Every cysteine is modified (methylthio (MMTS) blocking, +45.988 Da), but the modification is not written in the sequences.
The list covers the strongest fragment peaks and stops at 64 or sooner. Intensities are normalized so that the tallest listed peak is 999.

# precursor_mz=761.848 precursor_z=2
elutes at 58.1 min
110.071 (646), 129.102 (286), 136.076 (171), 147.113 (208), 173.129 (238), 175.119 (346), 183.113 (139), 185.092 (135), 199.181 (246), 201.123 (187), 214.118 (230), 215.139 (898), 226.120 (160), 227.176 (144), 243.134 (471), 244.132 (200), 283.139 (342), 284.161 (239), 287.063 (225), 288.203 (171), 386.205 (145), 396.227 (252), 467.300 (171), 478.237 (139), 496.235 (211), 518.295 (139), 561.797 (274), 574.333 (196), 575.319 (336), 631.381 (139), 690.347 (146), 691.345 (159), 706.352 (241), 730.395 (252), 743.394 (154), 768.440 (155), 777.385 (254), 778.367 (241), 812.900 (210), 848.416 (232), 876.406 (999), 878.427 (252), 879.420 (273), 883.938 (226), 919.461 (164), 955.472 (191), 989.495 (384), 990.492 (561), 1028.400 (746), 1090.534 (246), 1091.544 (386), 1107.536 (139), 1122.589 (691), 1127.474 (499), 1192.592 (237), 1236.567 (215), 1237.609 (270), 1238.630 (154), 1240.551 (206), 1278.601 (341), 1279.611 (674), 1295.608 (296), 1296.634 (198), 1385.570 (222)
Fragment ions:
147.113 → y1 +K
778.367 → y8
879.420 → y9 +T
1028.400 → y10 +C
1127.474 → y11 +V
1240.551 → y12 +L
283.139 → b3 +GPQ
396.227 → b4 +L
129.102 → y1-H2O
ID: GPQLVCTGSDDGTVK
P(correct): 0.90
Intensity explained: 17%; Bond coverage: 6 of 14; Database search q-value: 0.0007; Order not fixed by the main ion series: G1-Q3, G8-V14

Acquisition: Sample: Rattus norvegicus. Sample conditions: strain: BXH6 recombinant inbred; material: liver; genotype: Tuft1 nonsense mutant. The peptides come from proteins digested with trypsin. MS2 spectra: HCD, acquired on Orbitrap Exploris 480.